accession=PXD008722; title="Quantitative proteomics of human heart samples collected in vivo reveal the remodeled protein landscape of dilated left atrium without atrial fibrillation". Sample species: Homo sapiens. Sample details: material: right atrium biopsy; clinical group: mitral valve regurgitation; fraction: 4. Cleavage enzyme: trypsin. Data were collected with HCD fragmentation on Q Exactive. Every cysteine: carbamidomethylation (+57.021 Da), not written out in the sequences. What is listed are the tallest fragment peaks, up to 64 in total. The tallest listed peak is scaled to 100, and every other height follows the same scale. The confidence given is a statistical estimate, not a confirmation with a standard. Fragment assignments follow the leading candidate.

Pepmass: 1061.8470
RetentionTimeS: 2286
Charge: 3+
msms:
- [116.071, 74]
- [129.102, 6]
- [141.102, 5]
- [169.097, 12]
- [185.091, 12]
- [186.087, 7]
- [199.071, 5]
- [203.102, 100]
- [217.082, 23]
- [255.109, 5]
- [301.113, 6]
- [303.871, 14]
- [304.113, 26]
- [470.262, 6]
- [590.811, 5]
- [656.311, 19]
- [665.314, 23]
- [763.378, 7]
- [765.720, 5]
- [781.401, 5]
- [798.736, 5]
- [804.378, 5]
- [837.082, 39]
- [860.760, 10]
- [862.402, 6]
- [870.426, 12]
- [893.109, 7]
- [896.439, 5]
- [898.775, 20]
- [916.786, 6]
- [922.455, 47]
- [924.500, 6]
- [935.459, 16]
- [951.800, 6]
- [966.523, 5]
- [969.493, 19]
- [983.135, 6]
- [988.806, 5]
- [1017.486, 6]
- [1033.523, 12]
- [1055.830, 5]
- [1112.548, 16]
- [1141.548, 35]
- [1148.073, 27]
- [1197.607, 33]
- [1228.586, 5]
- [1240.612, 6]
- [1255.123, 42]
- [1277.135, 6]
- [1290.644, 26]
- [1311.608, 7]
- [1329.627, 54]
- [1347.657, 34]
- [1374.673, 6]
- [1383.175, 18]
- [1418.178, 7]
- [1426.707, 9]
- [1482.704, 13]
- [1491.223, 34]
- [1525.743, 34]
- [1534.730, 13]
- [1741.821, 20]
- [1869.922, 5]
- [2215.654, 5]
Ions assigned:
m/z 116.071: y1 +P
m/z 203.102: y2 +S
m/z 169.097: b2 +AP
m/z 470.262: b5 +TTV
m/z 870.426: b8 +EDR
m/z 969.493: b9 +V
m/z 1141.548: b11 +GD
m/z 1228.586: b12 +S
m/z 1329.627: b13 +T
m/z 665.314: b13++
m/z 1525.743: b15 +PV
m/z 763.378: b15++
m/z 1741.821: b17 +SE
m/z 1869.922: b18 +K
m/z 935.459: b18++
m/z 1033.523: b20++ +PV
m/z 1112.548: b22++ +SA
m/z 1148.073: b23++ +A
m/z 1197.607: b24++ +V
m/z 1255.123: b25++ +D
m/z 1290.644: b26++ +A
m/z 1347.657: b27++ +N
m/z 1383.175: b28++ +A
m/z 1491.223: b30++ +SE
m/z 1534.730: b31++ +S
m/z 185.091: y2-H2O
m/z 1311.608: b13-H2O
m/z 656.311: b13-H2O++
m/z 862.402: b17-H2O++
m/z 1374.673: b28-NH3++
m/z 1418.178: b29-NH3++
m/z 1482.704: b30-NH3++
m/z 141.102: a2
m/z 1055.830: precursor-H2O+++
m/z 186.087: int AN
m/z 199.071: int SE-H2O
m/z 217.082: int SE
m/z 301.113: int DAN
m/z 304.113: int DST
Candidate: APTTVEDRVGDSTPVSEKPVSAAVDANASESP
Confidence: 99%
Error: -0.7 ppm | Backbone bonds with an ion: 20 of 31 | Source protein: Golgi reassembly-stacking protein 2 (GORASP2, Q9H8Y8) | Position in protein: 421-452 | Taxon: Homo sapiens | Residues whose order the peaks leave open: A1-P2, T3-V5, E6-R8, G10-D11, P14-V15, S16-E17, P19-V20, S21-A22, S29-E30